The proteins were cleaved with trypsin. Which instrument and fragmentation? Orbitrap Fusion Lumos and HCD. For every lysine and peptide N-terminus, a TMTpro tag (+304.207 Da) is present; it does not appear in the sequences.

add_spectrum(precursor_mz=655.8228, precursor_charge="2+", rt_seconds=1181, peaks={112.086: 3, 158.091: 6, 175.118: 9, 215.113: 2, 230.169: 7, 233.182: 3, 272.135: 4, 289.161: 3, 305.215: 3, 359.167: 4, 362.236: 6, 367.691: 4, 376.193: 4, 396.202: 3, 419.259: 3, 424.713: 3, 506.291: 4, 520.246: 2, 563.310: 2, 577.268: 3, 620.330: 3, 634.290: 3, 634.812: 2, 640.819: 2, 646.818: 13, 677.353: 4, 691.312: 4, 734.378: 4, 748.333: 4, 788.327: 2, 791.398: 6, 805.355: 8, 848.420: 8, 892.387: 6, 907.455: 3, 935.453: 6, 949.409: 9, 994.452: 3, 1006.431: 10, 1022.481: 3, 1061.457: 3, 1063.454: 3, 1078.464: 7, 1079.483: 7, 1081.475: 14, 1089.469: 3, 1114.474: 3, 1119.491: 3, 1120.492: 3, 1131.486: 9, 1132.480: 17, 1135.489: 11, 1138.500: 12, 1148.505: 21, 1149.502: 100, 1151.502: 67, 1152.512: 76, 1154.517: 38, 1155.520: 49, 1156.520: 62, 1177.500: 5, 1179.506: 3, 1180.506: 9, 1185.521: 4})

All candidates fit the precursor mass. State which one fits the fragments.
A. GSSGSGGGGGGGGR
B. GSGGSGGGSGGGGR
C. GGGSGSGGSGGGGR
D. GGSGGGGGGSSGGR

Answer: D

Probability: 99%
Fragment annotation: 112.09 = R-NH3 immonium; 158.09 = y1-NH3+; 175.12 = y1+; 215.11 = y2-NH3+; 272.14 = y3-NH3+; 289.16 = y3+; 305.22 = cleaved tag; 359.17 = y4-NH3+; 362.24 = b1+; 376.19 = y4+; 419.26 = b2+; 506.29 = b3+; 520.25 = y6+; 563.31 = b4+; 577.27 = y7+; 620.33 = b5+; 634.29 = y8+; 646.82 = p-H2O++; 677.35 = b6+; 691.31 = y9+; 734.38 = b7+; 748.33 = y10+; 788.33 = y11-NH3+; 791.40 = b8+; 805.36 = y11+; 848.42 = b9+; 892.39 = y12+; 907.46 = a10+; 935.45 = b10+; 949.41 = y13+; 1022.48 = b11+